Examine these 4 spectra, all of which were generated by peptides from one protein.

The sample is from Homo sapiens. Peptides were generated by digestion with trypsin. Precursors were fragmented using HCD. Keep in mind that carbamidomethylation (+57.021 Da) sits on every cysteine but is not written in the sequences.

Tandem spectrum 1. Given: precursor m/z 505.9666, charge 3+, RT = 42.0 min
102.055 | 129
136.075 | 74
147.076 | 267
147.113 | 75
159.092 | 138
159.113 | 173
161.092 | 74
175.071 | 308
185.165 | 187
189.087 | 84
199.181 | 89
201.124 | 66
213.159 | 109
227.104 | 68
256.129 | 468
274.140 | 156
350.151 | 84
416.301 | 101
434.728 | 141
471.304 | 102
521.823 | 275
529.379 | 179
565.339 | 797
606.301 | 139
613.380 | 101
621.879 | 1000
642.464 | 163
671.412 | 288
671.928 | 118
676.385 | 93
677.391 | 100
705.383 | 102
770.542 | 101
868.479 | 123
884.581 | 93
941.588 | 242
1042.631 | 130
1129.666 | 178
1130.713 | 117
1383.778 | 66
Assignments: y11^2+ (621.879) | y10^2+ (565.339) | b3-H2O (256.129) | b2 (175.071) | y12^2+ (671.412) | y9^2+ (521.823) | a2 (147.076) | y8 (941.588) | int VL-CO (185.165) | y4 (529.379) | y10 (1129.666) | y5 (642.464) | b3 (274.140) | y9 (1042.631) | int VL (213.159) | y8^2+ (471.304) | y3 (416.301) | b13-H2O^2+ (676.385) | y7 (884.581) | int ST (189.087) | y1 (147.113) | int ST-CO (161.092) | int LS (201.124)
Match: SSVLSTGNQLLRLK - 0.99

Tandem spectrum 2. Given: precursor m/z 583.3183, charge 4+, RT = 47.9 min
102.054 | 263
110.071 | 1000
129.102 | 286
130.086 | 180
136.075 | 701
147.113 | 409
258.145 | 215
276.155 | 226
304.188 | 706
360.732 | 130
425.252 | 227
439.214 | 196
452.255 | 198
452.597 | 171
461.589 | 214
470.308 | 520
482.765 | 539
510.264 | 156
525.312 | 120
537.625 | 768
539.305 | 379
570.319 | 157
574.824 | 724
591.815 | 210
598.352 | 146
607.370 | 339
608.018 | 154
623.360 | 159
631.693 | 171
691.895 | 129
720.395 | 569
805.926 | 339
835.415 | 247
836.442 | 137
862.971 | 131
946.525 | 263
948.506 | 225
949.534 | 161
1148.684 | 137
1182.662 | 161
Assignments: immonium H (110.071) | b14^3+ (537.625) | b10^2+ (574.824) | b5^2+ (304.188) | immonium Y (136.075) | y6 (720.395) | b8^2+ (482.765) | b4 (470.308) | y1 (147.113) | b9^2+ (539.305) | b5 (607.370) | b14^2+ (805.926) | y1-H2O (129.102) | immonium E (102.054) | b17^2+ (946.525) | y7 (835.415) | b7^2+ (425.252) | y2 (276.155) | y8 (948.506) | y2-H2O (258.145) | b12^3+ (461.589) | y10^2+ (591.815) | y3 (439.214) | y1-NH3 (130.086) | b11^2+ (623.360) | y4 (510.264) | b6^2+ (360.732)
Match: RVTIHLEDLAPHLDPLAYEK - 0.99

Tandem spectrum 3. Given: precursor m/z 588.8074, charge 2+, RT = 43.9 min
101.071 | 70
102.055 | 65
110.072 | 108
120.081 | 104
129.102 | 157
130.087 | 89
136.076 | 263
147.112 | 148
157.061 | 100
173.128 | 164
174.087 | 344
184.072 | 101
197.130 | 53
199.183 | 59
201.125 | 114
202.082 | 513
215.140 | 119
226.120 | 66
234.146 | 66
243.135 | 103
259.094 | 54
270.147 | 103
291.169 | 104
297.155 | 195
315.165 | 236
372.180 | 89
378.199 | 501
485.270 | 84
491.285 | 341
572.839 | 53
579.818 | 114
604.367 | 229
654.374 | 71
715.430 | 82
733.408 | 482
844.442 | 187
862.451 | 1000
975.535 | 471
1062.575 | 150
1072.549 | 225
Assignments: y8 (862.451) | b2 (202.082) | y4 (378.199) | y7 (733.408) | y9 (975.535) | a2 (174.087) | y5 (491.285) | b3 (315.165) | y6 (604.367) | b3-H2O (297.155) | y8-H2O (844.442) | int SL-CO (173.128) | y1-H2O (129.102) | y10 (1062.575) | y1 (147.112) | int LE-CO (215.140) | int SL (201.125) | y3 (291.169) | int LE (243.135) | b2-H2O (184.072) | y1-NH3 (130.087) | y2 (234.146) | immonium E (102.055) | int EE (259.094)
Match: NSLEELISGSK - 0.99

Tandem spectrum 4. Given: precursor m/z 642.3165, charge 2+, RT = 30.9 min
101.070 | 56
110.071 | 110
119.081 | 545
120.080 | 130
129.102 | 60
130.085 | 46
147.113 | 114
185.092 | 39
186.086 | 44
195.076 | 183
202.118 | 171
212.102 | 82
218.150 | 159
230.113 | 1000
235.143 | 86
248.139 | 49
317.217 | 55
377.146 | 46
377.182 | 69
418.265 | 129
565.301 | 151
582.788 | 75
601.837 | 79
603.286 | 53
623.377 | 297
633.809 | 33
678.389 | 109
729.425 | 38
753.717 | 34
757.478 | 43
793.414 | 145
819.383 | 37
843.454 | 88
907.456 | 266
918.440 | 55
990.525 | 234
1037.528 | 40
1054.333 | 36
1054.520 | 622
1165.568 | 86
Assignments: b2 (230.113) | y9 (1054.520) | y8 (907.456) | y9-CH4SO (990.525) | a2 (202.118) | y2 (218.150) | y5 (565.301) | y7 (793.414) | immonium F (120.080) | y4 (418.265) | y1 (147.113) | y6 (678.389) | y8-CH4SO (843.454) | y10-NH3 (1165.568) | b2-H2O (212.102) | y10-H2O^2+ (582.788) | b3 (377.182) | y1-H2O (129.102) | immonium Q (101.070) | y3 (317.217) | y1-NH3 (130.085) | int FND (377.146) | precursor-NH3^2+ (633.809)
Match: TQFNDIM[+15.9949]TVAK - 0.99

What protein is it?
Nesprin-1 (SYNE1, Q8NF91).